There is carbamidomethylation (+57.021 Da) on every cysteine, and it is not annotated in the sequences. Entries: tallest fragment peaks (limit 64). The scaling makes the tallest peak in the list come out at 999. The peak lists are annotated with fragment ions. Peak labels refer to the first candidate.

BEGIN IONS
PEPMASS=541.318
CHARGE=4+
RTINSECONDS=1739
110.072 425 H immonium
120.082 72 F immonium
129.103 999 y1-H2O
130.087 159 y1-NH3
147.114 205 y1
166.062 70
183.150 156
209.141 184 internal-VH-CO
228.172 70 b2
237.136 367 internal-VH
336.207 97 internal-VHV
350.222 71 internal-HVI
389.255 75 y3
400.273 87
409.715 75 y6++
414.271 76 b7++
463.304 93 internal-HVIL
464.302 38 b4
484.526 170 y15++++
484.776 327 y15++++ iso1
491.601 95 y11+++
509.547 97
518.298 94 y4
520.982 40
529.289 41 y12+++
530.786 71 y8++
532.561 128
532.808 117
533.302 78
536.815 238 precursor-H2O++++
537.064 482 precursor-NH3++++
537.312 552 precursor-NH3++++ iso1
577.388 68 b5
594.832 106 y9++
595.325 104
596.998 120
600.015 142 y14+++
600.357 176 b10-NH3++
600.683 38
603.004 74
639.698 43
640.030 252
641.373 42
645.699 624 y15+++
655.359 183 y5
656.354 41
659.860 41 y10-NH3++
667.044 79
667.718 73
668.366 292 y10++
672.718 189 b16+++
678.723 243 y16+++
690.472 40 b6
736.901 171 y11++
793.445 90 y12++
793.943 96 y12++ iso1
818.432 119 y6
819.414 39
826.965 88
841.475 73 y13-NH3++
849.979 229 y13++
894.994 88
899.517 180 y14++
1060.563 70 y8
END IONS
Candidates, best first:
- KVHVILHFKNKYHENKK, probability 0.99
Modified residues: none
Monoisotopic mass: 2161.2273 Da
Share of listed intensity explained: 82%
Bond coverage: 14 of 16
Neutral mass: 2161.243 Da
Stretches of unproven order: N10-K11, N15-K16

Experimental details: In terms of species, the sample is from Homo sapiens. Protease: trypsin. Fragmentation used: HCD.